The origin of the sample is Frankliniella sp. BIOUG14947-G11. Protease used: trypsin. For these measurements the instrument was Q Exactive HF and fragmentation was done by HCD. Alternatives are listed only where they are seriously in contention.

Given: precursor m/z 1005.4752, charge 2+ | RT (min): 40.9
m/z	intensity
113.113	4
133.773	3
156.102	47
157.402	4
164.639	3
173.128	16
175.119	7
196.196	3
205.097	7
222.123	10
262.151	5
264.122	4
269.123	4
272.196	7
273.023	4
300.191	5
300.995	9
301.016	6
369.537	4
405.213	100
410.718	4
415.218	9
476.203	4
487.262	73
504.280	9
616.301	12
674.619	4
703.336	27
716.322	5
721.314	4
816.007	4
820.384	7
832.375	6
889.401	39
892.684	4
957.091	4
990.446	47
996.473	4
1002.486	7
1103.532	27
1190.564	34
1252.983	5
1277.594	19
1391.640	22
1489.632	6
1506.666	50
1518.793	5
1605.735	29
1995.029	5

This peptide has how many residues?
Residues: 18.

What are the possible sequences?
1. GFK[+72.0211]VDNSSLTGESEPQSR (prob. 0.90)

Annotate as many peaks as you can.
| m/z | ion |
|---|---|
| 175.12 | y1 |
| 262.15 | y2 |
| 487.26 | y4 |
| 616.30 | y5 |
| 703.34 | y6 |
| 832.38 | y7 |
| 889.40 | y8 |
| 990.45 | y9 |
| 1103.53 | y10 |
| 1190.56 | y11 |
| 1277.59 | y12 |
| 1391.64 | y13 |
| 1506.67 | y14 |
| 1605.74 | y15 |
| 205.10 | b2 |
| 405.21 | b3 |
| 504.28 | b4 |
| 820.38 | b7 |
| 1489.63 | y14-NH3 |
| 716.32 | b6-NH3 |
| 1002.49 | b9-H2O |
| 996.47 | precursor-H2O^2+ |
| 272.20 | internal-K[+72.0211]V-CO |
| 300.19 | internal-K[+72.0211]V |
| 415.22 | internal-K[+72.0211]VD |

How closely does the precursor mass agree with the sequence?
The theoretical m/z is 1005.4742, which gives an error of +1.0 ppm.